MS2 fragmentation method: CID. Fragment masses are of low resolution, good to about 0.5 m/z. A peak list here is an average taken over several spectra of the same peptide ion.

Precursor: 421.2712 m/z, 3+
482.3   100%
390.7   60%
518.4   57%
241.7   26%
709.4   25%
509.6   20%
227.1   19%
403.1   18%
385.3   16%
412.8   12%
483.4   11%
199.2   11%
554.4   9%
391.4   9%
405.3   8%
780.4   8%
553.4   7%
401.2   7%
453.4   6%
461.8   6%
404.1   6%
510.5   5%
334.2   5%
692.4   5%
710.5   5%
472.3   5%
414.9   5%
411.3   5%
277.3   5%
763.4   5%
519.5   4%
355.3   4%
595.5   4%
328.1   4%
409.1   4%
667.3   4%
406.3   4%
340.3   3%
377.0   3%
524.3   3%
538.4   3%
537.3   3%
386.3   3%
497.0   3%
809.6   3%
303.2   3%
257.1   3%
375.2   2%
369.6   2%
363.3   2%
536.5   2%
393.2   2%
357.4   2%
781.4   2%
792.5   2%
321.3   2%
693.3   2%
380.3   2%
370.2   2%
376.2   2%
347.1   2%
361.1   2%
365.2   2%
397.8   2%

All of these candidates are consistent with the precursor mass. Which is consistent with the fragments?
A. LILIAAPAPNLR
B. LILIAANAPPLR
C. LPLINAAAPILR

B, sequence LILIAANAPPLR.

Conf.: firm, 99%
Explained peaks:
  385.3 y3 +PLR
  482.3 y4 +P
  241.7 y4^2+
  553.4 y5 +A
  667.3 y6 +N
  334.2 y6^2+
  809.6 y8 +AA
  405.3 y8^2+
  461.8 y9^2+ +I
  518.4 y10^2+ +L
  227.1 b2 +LI
  340.3 b3 +L
  453.4 b4 +I
  524.3 b5 +A
  595.5 b6 +A
  709.4 b7 +N
  780.4 b8 +A
  390.7 b8^2+
  199.2 a2
  386.3 y3 isotope
  483.4 y4 isotope
  710.5 b7 isotope
  781.4 b8 isotope